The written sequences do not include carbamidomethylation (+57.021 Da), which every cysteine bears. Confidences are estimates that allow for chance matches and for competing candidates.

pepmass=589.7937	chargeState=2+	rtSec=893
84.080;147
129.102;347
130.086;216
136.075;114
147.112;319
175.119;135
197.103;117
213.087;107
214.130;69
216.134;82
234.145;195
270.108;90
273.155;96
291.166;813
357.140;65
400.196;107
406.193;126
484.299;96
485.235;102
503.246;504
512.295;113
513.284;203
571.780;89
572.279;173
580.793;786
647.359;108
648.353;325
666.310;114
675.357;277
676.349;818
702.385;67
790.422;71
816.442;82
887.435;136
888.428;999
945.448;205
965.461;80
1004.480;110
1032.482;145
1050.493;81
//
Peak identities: 84.080: imm. K-NH3; 129.102: y1-H2O; 130.086: y1-NH3; 136.075: imm. Y; 147.112: y1; 197.103: b2-NH3; 213.087: internal-PD; 214.130: b2; 216.134: y2-H2O; 234.145: y2; 270.108: internal-PDG; 273.155: y3-H2O; 291.166: y3; 357.140: internal-PDGS; 400.196: b4; 406.193: y4; 485.235: y5-H2O; 503.246: y5; 513.284: b5; 580.793: precursor-H2O 2+; 666.310: y6; 676.349: b6; 888.428: b8; 945.448: b9; 965.461: y9; 1004.480: a10; 1032.482: b10
Rank 1: GRGQ[+0.9840]IYPDGSK
Reliability: 98%
PTMs: deamidation on Q4; Elemental formula: C50H79N15O18; Calculated monoisotopic mass: 1177.5728 Da; Intensity explained: 80%; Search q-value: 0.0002; Neutral mass: 1177.573 Da; Order not fixed by the main ion series: G1-R2, G3-Q4

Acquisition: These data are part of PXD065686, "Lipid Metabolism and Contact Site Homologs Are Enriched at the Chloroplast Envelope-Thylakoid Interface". The origin of the sample is Lathyrus oleraceus. Sample details: material: chloroplast membrane fraction; extract: sucrose gradient membrane fraction, in-gel tryptic digest. Digest: trypsin. What were the spectra measured on? Orbitrap Eclipse.